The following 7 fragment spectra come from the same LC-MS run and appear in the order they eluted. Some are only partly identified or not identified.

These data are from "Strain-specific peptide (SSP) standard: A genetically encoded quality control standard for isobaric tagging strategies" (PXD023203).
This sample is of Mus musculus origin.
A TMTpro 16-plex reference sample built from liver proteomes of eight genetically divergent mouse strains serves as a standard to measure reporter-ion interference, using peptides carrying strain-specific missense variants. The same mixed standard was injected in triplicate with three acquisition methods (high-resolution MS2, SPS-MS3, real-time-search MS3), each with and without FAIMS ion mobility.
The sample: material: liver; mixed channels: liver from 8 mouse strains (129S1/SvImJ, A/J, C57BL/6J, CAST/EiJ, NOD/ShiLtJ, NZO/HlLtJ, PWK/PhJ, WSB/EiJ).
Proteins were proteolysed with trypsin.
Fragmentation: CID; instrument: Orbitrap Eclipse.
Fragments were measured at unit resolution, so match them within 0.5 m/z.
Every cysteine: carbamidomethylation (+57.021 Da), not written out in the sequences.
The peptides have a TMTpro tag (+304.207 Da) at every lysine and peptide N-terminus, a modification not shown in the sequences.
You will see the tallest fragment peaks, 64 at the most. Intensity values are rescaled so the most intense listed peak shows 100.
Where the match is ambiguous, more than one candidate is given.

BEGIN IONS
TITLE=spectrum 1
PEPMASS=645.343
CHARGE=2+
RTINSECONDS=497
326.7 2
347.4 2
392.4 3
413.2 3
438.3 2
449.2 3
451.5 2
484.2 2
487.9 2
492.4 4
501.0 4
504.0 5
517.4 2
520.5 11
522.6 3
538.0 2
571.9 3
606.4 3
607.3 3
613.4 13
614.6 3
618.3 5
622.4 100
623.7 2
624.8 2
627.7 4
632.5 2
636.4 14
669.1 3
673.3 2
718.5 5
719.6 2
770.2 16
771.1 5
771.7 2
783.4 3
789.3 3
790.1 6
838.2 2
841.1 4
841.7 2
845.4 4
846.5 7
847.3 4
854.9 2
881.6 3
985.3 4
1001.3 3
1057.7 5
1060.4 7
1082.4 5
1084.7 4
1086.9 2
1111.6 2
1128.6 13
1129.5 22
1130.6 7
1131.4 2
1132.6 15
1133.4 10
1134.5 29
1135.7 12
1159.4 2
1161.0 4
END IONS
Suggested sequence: SGAPTAGPGS(+27.99)R
Match probability: 85%
Calculated monoisotopic mass: 1288.6696 Da
Residues whose order the peaks leave open: P4-T5, A6-G7, G9-R11
Peak identities: y3 = 347.4 | y8 = 770.2 | b1 = 392.4 | b2 = 449.2 | b3 = 520.5 | b5 = 718.5 | b7 = 846.5 | a3 = 492.4 | precursor-H2O^2+ = 636.4 | b5 isotope = 719.6 | y8 isotope = 771.1

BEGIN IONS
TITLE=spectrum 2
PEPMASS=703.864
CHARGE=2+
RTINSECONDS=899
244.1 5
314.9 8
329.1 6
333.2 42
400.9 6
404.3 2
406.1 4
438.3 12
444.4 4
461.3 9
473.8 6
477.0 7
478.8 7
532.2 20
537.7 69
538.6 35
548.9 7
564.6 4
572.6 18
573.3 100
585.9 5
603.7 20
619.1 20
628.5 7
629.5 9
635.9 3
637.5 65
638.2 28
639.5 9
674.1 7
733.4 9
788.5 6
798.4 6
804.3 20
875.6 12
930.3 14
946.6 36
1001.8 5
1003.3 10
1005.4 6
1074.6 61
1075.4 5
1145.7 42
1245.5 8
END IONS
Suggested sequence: TAAANAAAGAAEN
Match probability: 99%
Calculated monoisotopic mass: 1405.7122 Da
Residues whose order the peaks leave open: E12-N13
Peak identities: y3 = 333.2 | y4 = 404.3 | y5 = 461.3 | y6 = 532.2 | y9 = 788.5 | y11 = 930.3 | b1 = 406.1 | b4 = 619.1 | b5 = 733.4 | b6 = 804.3 | b7 = 875.6 | b8 = 946.6 | b9 = 1003.3 | b10 = 1074.6 | b11 = 1145.7 | y2-H2O = 244.1

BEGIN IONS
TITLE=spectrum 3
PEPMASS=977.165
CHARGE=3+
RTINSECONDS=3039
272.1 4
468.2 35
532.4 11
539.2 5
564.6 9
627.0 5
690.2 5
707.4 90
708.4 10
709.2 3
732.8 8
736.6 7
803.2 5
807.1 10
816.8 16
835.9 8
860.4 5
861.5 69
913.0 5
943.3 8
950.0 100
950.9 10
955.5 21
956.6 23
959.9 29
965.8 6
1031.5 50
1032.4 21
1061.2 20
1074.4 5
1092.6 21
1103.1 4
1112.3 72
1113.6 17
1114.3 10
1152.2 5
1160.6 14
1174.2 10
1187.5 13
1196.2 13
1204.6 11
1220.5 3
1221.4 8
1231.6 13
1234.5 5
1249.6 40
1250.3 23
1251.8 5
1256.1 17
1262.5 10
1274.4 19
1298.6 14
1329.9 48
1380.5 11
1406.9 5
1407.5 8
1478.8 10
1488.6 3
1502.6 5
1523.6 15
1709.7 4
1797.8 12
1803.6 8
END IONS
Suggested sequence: DGQQGAIGPP(+15.99)GPQGEQGAEGAPAAPVPR
Match probability: 35%
Peak identities: y2 = 272.1 | y4 = 468.2 | y5 = 539.2 | y7 = 707.4 | y12 = 1092.6 | y13 = 1220.5 | y17^2+ = 816.8 | y20^2+ = 950.0 | b6 = 861.5 | b8 = 1031.5 | b11 = 1298.6 | b13 = 1523.6 | b15 = 1709.7 | b21^2+ = 1112.3 | b22^2+ = 1160.6 | b23^2+ = 1196.2 | b24^2+ = 1231.6 | b26^2+ = 1329.9 | y18-H2O^2+ = 835.9 | b21-H2O^2+ = 1103.1 | b23-H2O^2+ or b23-NH3^2+ = 1187.5 | y7 isotope = 708.4 | b8 isotope = 1032.4

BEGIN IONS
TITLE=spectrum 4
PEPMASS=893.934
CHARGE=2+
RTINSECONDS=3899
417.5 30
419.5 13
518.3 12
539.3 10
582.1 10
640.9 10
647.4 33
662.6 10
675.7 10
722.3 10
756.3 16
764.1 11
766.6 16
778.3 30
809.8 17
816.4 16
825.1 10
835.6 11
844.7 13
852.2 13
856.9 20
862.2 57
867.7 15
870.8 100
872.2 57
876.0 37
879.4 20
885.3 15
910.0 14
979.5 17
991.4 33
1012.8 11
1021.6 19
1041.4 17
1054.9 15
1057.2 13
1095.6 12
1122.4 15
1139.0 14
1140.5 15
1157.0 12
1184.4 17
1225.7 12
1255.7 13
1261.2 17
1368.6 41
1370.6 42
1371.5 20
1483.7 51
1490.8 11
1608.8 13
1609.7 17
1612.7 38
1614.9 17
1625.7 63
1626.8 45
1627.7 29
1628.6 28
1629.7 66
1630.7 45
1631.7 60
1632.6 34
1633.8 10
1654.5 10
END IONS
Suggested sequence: NVET(+27.99)MNYADIER
Match probability: 65%
Peak identities: y3 = 417.5 | y6 = 766.6 | y9 = 1140.5 | y11 = 1368.6 | b1 = 419.5 | b2 = 518.3 | b3 = 647.4 | b6 = 1021.6 | b7 = 1184.4 | b8 = 1255.7 | b9 = 1370.6 | b10 = 1483.7 | b11 = 1612.7 | y9-H2O = 1122.4 | a5 = 879.4 | b9 isotope = 1371.5

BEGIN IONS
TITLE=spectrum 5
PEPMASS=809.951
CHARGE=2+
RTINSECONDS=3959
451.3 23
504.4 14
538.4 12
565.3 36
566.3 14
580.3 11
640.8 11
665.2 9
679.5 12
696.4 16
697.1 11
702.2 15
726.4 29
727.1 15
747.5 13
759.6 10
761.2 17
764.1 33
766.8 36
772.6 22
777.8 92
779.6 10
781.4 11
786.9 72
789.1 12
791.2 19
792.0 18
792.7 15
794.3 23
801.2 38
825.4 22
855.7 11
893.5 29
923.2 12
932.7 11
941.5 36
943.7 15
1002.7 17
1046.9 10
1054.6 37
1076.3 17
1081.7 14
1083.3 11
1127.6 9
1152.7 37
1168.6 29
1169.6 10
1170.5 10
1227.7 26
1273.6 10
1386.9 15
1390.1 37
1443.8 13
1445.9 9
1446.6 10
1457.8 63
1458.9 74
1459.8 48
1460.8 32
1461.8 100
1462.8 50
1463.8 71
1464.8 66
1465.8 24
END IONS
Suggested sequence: SGTS(+27.99)EFLNK
Match probability: 55%
Next best: SGT(+27.99)SEFLNK (30%)
Localization is not certain.
Peak identities for the first candidate: y1 = 451.3 | y2 = 565.3 | y4 = 825.4 | y8 = 1227.7 | b5 = 794.3 | b6 = 941.5 | b7 = 1054.6 | b8 = 1168.6 | precursor-H2O^2+ = 801.2 | y2 isotope = 566.3 | b8 isotope = 1169.6

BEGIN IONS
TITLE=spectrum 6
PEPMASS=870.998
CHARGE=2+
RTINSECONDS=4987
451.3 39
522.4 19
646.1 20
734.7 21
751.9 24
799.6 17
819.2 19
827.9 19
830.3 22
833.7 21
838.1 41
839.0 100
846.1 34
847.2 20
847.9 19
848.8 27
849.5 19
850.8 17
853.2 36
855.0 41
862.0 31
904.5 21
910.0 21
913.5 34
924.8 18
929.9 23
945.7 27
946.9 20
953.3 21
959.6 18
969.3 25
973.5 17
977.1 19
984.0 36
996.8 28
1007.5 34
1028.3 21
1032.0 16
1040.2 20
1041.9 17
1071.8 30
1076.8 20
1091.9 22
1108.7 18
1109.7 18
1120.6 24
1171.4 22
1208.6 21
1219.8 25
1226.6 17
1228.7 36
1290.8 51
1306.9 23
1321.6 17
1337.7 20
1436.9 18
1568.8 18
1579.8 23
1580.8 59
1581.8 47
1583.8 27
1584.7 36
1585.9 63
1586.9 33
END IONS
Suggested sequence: VETT(+27.99)EDLVAK
Match probability: 20%
Next best: VET(+27.99)TEDLVAK (20%)
Localization is not certain.
Peak identities for the first candidate: y1 = 451.3 | y2 = 522.4 | y4 = 734.7 | y5 = 849.5 | y8 = 1208.6 | y9 = 1337.7 | b6 = 1007.5 | b7 = 1120.6 | b8 = 1219.8 | b9 = 1290.8 | precursor-H2O^2+ = 862.0

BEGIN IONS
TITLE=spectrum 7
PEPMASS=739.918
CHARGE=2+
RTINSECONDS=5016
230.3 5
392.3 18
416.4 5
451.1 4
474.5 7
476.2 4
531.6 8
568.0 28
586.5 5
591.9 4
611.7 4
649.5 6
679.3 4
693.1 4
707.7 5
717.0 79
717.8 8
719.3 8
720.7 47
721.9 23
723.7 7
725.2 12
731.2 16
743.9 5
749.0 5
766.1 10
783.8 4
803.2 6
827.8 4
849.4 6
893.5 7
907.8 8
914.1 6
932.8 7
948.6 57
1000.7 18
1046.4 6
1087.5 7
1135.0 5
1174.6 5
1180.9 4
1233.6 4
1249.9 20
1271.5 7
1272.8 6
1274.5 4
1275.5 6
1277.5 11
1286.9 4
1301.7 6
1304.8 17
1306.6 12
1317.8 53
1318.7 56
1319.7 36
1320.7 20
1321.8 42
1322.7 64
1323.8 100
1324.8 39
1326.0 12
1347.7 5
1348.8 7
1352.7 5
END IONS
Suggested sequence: SSGLT(+27.99)AVWVAR
Match probability: 40%
Peak identities: y9 = 1000.7 | b1 = 392.3 | b4 = 649.5 | b6 = 849.4 | b7 = 948.6 | b9 = 1233.6 | b10 = 1304.8 | precursor-H2O^2+ = 731.2